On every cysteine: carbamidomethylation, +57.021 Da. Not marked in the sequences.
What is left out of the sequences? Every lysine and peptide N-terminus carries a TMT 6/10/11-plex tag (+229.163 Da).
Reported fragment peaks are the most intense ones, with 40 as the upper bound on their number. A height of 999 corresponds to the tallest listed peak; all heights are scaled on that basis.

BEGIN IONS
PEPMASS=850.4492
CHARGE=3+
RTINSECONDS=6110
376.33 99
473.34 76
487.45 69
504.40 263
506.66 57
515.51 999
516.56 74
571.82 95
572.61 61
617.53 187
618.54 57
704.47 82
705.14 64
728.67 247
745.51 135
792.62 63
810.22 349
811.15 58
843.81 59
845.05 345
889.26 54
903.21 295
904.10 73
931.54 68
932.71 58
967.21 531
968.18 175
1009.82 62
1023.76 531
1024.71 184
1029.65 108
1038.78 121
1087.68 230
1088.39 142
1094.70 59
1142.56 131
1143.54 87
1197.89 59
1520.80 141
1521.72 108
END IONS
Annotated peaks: 376.33 = y1 +K; 504.40 = y2 +Q; 617.53 = y3 +I; 745.51 = y4 +Q; 931.54 = y5 +W; 1094.70 = y6 +Y; 704.47 = y9(2+) +PSE; 1520.80 = y10 +L; 1029.65 = b7; 515.51 = b7(2+); 1142.56 = b8 +L; 571.82 = b8(2+); 728.67 = b11(2+) +PSE; 810.22 = b12(2+) +Y; 903.21 = b13(2+) +W; 967.21 = b14(2+) +Q; 1023.76 = b15(2+) +I; 1087.68 = b16(2+) +Q; 487.45 = y2-NH3; 618.54 = y3+i; 1143.54 = b8+i; 1521.72 = y10+i
Possible sequences:
- RPESNTDLPSEYWQIQK (99%)
Calculated mass: 2548.3327 Da
Precursor mass error: -2.7 ppm
Explained intensity: 73%
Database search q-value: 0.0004
Source protein: Outer dynein arm docking complex subunit 2 (ODAD2, A0A671YSG6)
Measured neutral mass: 2548.326 Da

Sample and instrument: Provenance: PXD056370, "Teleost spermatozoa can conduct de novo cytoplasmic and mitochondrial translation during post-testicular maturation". The specimen is from Sparus aurata. The protein sample was treated with trypsin for digestion. Note that fragmentation was by CID. The fragment scans are low resolution (about ±0.5 m/z).